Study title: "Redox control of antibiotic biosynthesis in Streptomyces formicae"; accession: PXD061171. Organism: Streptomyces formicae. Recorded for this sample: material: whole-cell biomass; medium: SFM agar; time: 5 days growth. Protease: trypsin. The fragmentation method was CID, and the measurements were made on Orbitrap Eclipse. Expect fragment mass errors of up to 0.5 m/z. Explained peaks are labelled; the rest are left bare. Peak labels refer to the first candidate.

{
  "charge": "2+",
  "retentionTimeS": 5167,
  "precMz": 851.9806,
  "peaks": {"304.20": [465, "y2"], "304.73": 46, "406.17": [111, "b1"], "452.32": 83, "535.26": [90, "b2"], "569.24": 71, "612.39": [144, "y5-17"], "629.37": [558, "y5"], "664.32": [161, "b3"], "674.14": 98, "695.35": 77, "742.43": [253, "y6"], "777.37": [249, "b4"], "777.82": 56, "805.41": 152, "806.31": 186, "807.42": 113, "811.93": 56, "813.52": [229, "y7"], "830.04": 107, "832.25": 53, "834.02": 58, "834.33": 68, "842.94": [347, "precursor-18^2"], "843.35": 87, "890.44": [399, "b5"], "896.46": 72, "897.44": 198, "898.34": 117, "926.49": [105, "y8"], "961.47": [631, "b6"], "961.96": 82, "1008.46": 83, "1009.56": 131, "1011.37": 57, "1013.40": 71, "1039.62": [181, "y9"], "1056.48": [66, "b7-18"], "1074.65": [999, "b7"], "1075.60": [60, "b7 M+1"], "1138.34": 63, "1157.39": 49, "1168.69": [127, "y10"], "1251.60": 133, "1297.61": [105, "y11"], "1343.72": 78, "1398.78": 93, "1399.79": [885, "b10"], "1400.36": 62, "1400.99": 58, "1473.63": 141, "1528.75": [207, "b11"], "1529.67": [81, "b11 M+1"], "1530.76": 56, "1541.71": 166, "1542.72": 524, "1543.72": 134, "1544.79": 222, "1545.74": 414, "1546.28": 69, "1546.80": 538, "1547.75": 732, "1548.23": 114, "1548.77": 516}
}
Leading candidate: [TMTpro]-TEELLALPLDER
Reliability: very strong
Modified residues: a TMTpro tag on the N-terminus | Precursor error: -0.4 ppm | Explained intensity: 51% | Cleavages seen: 9 of 11 | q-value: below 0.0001 | Organism: Streptomyces formicae | Observed mass: 1701.947 Da